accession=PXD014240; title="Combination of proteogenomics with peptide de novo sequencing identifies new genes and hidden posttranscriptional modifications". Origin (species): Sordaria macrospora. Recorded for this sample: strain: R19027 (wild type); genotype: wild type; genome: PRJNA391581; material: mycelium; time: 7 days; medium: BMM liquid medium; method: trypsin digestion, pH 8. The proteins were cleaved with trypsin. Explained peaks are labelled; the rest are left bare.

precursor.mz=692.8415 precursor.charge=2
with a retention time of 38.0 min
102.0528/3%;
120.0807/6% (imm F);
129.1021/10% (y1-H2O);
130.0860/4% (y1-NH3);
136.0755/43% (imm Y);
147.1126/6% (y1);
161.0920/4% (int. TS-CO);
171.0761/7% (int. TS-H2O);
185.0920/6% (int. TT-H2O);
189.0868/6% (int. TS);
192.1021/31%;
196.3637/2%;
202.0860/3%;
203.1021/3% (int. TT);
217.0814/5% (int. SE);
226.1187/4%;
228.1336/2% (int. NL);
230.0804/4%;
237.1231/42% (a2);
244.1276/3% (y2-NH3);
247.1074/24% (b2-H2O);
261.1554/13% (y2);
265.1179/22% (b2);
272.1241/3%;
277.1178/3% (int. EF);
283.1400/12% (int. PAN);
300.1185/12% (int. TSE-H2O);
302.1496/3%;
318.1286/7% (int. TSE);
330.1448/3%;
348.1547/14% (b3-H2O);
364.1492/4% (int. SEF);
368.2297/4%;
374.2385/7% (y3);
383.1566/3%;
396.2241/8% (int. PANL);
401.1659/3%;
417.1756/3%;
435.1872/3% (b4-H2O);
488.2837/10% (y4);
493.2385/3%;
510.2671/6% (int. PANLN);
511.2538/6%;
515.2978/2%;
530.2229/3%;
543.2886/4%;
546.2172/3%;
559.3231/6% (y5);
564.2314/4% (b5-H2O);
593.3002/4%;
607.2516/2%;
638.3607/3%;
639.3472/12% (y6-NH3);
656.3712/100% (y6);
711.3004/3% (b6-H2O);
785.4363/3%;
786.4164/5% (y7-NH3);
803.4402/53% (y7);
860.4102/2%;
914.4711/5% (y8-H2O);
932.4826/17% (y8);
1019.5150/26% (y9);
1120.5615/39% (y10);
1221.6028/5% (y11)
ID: YTTSEFPANLNK (confidence 99%)
Molecular formula: C62H93N15O21 | Calculated monoisotopic mass: 1383.6670 Da | Precursor error: +1.0 ppm | Matched intensity: 84% | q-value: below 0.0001 | Protein's organism: Sordaria macrospora | Neutral mass: 1383.668 Da | Cleavage: one end was not made by the enzyme